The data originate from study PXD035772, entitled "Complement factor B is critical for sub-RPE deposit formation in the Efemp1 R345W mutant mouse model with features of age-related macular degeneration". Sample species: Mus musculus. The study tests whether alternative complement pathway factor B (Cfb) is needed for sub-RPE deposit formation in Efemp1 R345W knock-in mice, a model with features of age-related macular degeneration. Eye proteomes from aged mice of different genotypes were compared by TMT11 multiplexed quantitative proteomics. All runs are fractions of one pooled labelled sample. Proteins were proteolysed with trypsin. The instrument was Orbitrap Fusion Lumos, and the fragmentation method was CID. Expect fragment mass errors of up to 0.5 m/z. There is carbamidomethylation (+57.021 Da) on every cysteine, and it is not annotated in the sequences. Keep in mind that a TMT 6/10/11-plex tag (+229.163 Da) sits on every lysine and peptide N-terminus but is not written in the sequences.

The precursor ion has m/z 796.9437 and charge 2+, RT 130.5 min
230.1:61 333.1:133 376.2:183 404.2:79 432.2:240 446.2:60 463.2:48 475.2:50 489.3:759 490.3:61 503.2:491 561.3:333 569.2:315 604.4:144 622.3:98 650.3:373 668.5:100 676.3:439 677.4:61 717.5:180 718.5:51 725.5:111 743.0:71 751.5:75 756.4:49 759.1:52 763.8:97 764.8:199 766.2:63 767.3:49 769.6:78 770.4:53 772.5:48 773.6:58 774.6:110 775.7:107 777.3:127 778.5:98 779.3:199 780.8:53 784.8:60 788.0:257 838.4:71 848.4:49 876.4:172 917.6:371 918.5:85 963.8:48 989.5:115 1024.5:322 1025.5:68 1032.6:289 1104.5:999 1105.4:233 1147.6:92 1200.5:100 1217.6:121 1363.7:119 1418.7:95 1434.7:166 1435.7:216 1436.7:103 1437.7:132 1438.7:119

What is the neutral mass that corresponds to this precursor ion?
Using (m/z − 1.00728) × 2, the mass is 1591.873 Da.

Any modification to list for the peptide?
Negative.

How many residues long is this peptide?
Residue count: 10.

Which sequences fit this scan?
SEDDTVLDLK
ID confidence: 99%

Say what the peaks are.
376.2  y1+
489.3  y2+
604.4  y3+
717.5  y4+
917.6  y6+
1032.6  y7+
1147.6  y8+
446.2  b2+
561.3  b3+
676.3  b4+
777.3  b5+
876.4  b6+
989.5  b7+
1104.5  b8+
1217.6  b9+
848.4  a6+
788.0  p-H2O++
490.3  y2+ M+1
677.4  b4+ M+1
718.5  y4+ M+1
918.5  y6+ M+1
1105.4  b8+ M+1

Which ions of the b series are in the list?
b2, b3, b4, b5, b6, b7, b8 and b9.

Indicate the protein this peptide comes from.
Ubiquitin-like domain-containing CTD phosphatase 1 (Ublcp1, Q8BGR9), residues 20 to 29.

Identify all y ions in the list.
y1, y2, y3, y4, y6, y7 and y8.